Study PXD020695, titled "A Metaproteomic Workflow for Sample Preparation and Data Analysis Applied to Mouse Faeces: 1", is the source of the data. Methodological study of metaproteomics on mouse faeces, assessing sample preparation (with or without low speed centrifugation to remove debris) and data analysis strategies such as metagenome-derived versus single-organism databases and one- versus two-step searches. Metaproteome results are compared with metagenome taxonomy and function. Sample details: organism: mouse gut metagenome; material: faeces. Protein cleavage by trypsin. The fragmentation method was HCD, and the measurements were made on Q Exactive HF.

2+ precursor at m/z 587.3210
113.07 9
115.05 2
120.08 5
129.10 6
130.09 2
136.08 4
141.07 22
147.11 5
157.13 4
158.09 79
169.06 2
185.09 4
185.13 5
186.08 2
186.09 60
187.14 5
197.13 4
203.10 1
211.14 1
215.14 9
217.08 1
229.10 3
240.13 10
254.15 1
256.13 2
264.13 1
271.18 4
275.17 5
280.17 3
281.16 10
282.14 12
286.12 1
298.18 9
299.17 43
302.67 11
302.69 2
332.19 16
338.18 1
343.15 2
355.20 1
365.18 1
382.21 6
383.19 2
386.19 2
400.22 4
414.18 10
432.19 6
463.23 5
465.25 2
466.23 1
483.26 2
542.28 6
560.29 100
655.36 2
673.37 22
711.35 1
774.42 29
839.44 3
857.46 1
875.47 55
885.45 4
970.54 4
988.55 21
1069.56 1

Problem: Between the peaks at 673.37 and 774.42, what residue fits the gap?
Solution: The gap is 101.05, which matches threonine (T), residue mass 101.05.

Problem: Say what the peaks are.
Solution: 147.11 = y1 +K | 275.17 = y3 +GA | 332.19 = y4 +G | 463.23 = y5 +M | 560.29 = y6 +P | 673.37 = y7 +L | 774.42 = y8 +T | 875.47 = y9 +T | 988.55 = y10 +L | 186.09 = b2 +NA | 299.17 = b3 +L | 400.22 = b4 +T | 129.10 = y1-H2O | 130.09 = y1-NH3 | 857.46 = y9-H2O | 970.54 = y10-H2O | 169.06 = b2-NH3 | 281.16 = b3-H2O | 282.14 = b3-NH3 | 382.21 = b4-H2O | 383.19 = b4-NH3 | 483.26 = b5-H2O | 158.09 = a2 | 271.18 = a3 | 115.05 = int(GG) | 157.13 = int(AL-CO) | 185.09 = int(TT-H2O) | 185.13 = int(AL) | 187.14 = int(LT-CO) | 197.13 = int(LT-H2O) | 203.10 = int(TT) | 211.14 = int(LP) | 215.14 = int(LT) | 229.10 = int(PM) | 286.12 = int(PMG) | 343.15 = int(PMGG) | 414.18 = int(PMGGA)

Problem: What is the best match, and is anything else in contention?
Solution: NALTTLPMGGAK - 0.99

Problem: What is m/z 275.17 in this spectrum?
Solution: Ion y3 is the peak at m/z 275.17: the last 3 residues (GAK), charge 1+.

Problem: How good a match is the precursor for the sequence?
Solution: Calculated m/z: 587.3184; error: +4.3 ppm.